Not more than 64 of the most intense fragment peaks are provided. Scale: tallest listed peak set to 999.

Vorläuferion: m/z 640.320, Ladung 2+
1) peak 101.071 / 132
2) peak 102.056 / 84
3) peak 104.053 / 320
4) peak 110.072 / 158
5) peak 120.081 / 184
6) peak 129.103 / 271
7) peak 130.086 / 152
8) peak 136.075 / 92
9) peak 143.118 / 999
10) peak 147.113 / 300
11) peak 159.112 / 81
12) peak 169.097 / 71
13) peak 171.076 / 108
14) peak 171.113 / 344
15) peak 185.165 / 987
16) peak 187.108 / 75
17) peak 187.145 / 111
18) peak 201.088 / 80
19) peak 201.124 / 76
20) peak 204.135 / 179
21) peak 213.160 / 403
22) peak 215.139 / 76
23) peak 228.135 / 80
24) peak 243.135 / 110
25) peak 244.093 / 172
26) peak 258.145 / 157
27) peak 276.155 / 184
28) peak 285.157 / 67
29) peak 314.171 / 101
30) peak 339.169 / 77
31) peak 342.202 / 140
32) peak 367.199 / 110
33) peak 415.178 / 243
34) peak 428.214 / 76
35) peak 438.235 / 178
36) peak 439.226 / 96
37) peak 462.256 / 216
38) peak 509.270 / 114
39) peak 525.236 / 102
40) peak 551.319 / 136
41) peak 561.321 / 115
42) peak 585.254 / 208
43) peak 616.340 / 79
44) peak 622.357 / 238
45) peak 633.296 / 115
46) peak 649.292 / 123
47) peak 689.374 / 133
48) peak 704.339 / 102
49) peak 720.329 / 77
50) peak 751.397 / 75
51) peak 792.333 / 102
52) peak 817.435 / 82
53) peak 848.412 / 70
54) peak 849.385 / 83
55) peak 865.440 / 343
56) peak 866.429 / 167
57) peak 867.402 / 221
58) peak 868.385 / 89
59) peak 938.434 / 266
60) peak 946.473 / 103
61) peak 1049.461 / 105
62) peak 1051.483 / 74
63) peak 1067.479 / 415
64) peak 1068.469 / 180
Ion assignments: 102.056 (immonium E) | 110.072 (immonium H) | 120.081 (immonium F) | 129.103 (y1-H2O) | 130.086 (y1-NH3) | 136.075 (immonium Y) | 147.113 (y1) | 185.165 (a2) | 213.160 (b2) | 258.145 (y2-H2O) | 276.155 (y2) | 314.171 (int. IEA) | 342.202 (b3) | 525.236 (y9-H2O^2) | 649.292 (y5) | 720.329 (y6) | 849.385 (y7-H2O) | 867.402 (y7) | 938.434 (y8) | 1049.461 (y9-H2O) | 1067.479 (y9)
Call: VIEAFAGH[Oxidation]YEK 0.70
Precursor neutral mass: 1278.625 Da

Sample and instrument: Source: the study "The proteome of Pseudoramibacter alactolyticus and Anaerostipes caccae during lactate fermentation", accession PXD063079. Species in the dataset: Anaerostipes caccae and Pseudoramibacter alactolyticus. Sample conditions: material: cells; time: mid-exponential phase. Proteolysis: trypsin. The instrument was Q Exactive, and the fragmentation method was HCD.